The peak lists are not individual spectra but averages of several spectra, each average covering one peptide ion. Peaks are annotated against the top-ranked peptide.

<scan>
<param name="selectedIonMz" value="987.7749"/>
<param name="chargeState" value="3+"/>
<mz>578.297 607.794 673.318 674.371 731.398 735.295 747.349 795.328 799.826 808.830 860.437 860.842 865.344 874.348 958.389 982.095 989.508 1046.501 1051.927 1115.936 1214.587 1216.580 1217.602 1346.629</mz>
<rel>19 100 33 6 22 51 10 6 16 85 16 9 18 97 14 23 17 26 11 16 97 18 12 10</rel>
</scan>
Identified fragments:
607.79: y12++
874.35: b18++
1214.59: y12
808.83: b17++
735.30: b16++
673.32: y13++
1046.50: y10
982.10: parent-NH3+++
731.40: y7
578.30: b6
865.34: b18-H2O++
799.83: b17-H2O++
860.44: y8
1115.94: b23++
958.39: b20++
674.37: y6
Putative peptide: NHAAAIGGSATDGC(+57.02)GEFMPAGEEGSLDALR (prob. 90%)
Modified residues: carbamidomethylation on C14
Elemental formula: C121H189N37O46S2
Matched intensity: 87%
Cleavages seen: 8 of 29

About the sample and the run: Origin (species): Zea mays. Note that fragmentation was by CID.